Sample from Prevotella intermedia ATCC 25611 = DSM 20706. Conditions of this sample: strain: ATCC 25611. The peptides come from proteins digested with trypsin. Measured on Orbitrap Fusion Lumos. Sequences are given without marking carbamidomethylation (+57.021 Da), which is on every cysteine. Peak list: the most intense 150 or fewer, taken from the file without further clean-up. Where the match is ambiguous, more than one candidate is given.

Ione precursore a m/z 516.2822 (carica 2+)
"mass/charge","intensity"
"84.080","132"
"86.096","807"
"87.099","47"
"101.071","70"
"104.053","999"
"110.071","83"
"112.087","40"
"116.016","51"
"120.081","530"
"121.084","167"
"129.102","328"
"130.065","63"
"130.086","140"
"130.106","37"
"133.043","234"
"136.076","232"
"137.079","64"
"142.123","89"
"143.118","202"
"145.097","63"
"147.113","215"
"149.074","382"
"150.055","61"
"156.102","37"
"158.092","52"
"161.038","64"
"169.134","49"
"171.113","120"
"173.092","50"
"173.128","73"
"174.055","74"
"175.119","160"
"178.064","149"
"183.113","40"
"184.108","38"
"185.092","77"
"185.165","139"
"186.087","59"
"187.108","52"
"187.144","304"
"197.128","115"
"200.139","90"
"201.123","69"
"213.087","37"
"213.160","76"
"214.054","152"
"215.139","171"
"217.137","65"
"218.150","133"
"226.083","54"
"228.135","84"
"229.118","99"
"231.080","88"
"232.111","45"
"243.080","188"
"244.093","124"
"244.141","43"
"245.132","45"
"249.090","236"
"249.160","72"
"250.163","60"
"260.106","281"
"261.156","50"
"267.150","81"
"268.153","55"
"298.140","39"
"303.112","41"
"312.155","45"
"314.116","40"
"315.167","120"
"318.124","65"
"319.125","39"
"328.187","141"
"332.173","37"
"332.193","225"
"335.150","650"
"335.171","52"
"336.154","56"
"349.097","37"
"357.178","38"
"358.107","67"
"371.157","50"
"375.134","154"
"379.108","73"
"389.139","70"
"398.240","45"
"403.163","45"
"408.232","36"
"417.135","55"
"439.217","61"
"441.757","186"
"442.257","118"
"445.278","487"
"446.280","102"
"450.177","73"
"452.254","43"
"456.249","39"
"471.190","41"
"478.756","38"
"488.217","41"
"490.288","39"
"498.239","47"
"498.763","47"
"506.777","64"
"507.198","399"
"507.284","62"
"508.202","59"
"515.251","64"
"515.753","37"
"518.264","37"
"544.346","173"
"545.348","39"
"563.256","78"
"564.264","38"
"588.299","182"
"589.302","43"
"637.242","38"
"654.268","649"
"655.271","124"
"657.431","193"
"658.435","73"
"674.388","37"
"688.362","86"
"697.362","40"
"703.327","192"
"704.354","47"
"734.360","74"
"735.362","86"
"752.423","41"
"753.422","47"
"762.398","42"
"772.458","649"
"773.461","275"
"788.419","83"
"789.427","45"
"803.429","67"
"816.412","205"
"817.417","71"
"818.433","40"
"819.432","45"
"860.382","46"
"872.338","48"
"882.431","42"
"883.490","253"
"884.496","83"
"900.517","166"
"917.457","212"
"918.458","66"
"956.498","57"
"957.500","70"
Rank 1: MQEVVVQAK (99%)
Chemical formula: C44H78N12O14S | Monoisotopic mass: 1030.5481 Da | Bonds covered: 6 of 8 | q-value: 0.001 | Precursor neutral mass: 1030.550 Da | Stretches of unproven order: E3-V4, V6-Q7
Fragment matches: 147.113: y1 | 218.150: y2 | 445.278: y4 | 544.346: y5 | 772.458: y7 | 900.517: y8 | 260.106: b2 | 488.217: b4 | 129.102: y1-H2O | 130.086: y1-NH3 | 200.139: y2-H2O | 201.123: y2-NH3 | 883.490: y8-NH3 | 441.757: y8-H2O++ | 243.080: b2-NH3 | 471.190: b4-NH3 | 232.111: a2 | 328.187: internal EVV | 357.178: internal QEV | 398.240: internal VVQA | 456.249: internal QEVV | 84.080: imm K-NH3 | 101.071: imm Q | 104.053: imm M | 130.106: y1-H2O 13C | 442.257: y8-H2O++ 13C | 446.280: y4 13C | 545.348: y5 13C | 773.461: y7 13C | 884.496: y8-NH3 13C